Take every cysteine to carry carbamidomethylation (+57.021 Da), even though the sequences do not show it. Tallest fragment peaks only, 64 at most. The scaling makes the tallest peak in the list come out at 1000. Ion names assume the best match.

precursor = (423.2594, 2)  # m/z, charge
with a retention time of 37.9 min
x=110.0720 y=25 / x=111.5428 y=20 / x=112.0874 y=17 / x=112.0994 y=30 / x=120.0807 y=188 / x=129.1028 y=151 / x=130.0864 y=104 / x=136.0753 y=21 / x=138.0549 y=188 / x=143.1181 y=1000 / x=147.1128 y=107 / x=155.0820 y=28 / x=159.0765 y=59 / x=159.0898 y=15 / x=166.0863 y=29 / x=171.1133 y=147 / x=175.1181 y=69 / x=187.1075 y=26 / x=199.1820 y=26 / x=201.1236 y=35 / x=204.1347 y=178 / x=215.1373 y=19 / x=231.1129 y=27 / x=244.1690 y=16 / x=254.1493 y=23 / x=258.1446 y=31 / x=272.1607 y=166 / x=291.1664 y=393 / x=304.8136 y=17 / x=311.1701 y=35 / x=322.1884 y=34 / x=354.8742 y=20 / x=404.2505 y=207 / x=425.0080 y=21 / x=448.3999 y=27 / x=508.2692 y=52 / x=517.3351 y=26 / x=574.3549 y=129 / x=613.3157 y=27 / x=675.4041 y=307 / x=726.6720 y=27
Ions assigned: 147.11 = y1 +K, 204.13 = y2 +G, 291.17 = y3 +S, 404.25 = y4 +L, 517.34 = y5 +I, 574.35 = y6 +G, 675.40 = y7 +T, 171.11 = b2 +GI, 272.16 = b3 +T, 129.10 = y1-H2O, 130.09 = y1-NH3, 187.11 = y2-NH3, 254.15 = b3-H2O, 311.17 = b4-H2O, 143.12 = a2, 244.17 = a3, 159.08 = int TG, 201.12 = int LS, 215.14 = int IT, 258.14 = int LSG
Possible identities:
  GITGILSGK (near certain)
Modifications: none
Mass error: +2.9 ppm
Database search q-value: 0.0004
Protein match: Single-stranded-DNA-specific exonuclease RecJ (recJ, S5ZNS4)
Location: 497-505
Residues whose order the peaks leave open: G1-I2

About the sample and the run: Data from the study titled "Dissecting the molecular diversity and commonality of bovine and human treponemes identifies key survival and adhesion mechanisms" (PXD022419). Sample conditions: organism: Treponema pedis; material: cell pellet. Enzyme used for proteolysis: trypsin. Acquisition instrument: Q Exactive.